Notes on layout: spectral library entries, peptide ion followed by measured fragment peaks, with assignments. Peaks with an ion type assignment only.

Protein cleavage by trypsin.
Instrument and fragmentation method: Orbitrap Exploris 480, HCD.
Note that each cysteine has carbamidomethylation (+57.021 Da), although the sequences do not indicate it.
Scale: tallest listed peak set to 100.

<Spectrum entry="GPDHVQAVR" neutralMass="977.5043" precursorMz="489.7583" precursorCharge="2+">
<x>101.071 110.071 112.087 127.087 143.118 155.081 158.092 171.113 175.119 209.139 237.134 252.098 253.094 257.159 270.108 274.187 299.172 345.223 355.209 379.172 407.167 412.721 455.272 456.257 461.250 473.283 478.241 480.751 506.235 572.351 634.292 705.336 709.409 804.396 824.436</x>
<int>12 35 8 57 6 24 10 11 65 5 10 10 6 5 16 8 8 24 63 31 29 11 5 5 22 100 22 32 36 97 11 12 54 16 62</int>
<ann>"imm Q" "imm H" "imm R-NH3" "a2" "int. AV-CO" "b2" "y1-NH3" "int. AV" "y1" "int. HV-CO" "int. HV" "b3-H2O" "int. DH" "y2-NH3" "b3" "y2" "int. VQA" "y3" "y6++" "a4" "b4" "y7++" "y4-H2O" "y4-NH3" "y8++" "y4" "a5" "parent-H2O++" "b5" "y5" "b6" "b7" "y6" "b8" "y7"</ann>
</Spectrum>
Confidence: almost certain, 99%

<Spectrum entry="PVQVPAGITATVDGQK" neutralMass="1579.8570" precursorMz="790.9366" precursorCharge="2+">
<x>101.071 129.102 145.097 147.113 169.133 173.092 197.128 200.139 228.134 325.187 332.193 396.261 424.255 521.308 579.311 647.333 718.370 819.427 989.527 1060.564 1139.596 1157.614 1256.685 1367.711 1384.749</x>
<int>9 3 4 4 11 4 9 7 9 73 4 9 30 2 5 3 3 7 6 5 3 100 10 2 4</int>
<ann>"imm Q" "y1-H2O" "int. TA-CO" "y1" "a2" "int. TA" "b2" "int. VQ-CO" "int. VQ" "b3" "y3" "a4" "b4" "b5" "y12++" "y6" "y7" "y8" "y10" "y11" "y12-H2O" "y12" "y13" "y14-NH3" "y14"</ann>
</Spectrum>
Confidence: almost certain, 99%